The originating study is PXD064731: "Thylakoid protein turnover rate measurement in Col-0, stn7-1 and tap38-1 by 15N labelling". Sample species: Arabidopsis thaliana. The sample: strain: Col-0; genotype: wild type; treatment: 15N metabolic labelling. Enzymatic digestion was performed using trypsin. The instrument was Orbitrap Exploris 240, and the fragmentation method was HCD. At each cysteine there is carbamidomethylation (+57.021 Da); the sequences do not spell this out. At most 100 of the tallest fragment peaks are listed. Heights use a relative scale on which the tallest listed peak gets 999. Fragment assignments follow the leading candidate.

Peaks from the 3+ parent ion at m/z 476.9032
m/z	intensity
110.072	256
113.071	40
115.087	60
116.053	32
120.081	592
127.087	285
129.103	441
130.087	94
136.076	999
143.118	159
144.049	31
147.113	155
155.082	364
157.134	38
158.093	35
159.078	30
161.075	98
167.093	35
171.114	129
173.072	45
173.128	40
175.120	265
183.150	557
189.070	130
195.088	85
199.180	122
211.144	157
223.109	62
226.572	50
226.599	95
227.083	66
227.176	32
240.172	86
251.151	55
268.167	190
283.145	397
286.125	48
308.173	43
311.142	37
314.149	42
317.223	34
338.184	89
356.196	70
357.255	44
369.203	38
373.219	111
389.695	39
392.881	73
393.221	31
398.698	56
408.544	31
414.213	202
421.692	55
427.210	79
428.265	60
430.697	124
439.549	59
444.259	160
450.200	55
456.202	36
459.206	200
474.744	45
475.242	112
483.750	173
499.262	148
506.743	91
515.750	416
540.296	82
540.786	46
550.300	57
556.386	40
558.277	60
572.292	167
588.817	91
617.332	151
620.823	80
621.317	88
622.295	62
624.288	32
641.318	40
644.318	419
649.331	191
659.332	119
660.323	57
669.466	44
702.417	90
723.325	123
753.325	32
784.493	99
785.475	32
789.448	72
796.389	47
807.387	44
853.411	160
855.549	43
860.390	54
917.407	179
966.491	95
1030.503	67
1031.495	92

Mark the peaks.
110.072 → imm H
136.076 → imm Y
158.093 → y1-17
161.075 → a2
175.120 → y1
189.070 → b2
268.167 → int. GPI
286.125 → b3
308.173 → int. LGH
338.184 → y2
398.698 → y6-64^2
414.213 → y10^3
421.692 → y6-18^2
427.210 → y7-64^2
430.697 → y6^2
450.200 → y7-18^2
459.206 → y7^2
475.242 → y3
483.750 → y8-64^2
506.743 → y8-18^2
515.750 → y8^2
540.296 → y9-64^2
558.277 → y4-64
572.292 → y9^2
588.817 → y10-64^2
617.332 → y11-64^2
620.823 → y10^2
649.331 → y11^2
659.332 → y5-64
723.325 → y5
796.389 → y6-64
853.411 → y7-64
860.390 → y6
917.407 → y7
966.491 → y8-64
1030.503 → y8

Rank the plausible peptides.
MGPILGHTM(+15.99)HYR
Match confidence: secure
Alternatives: none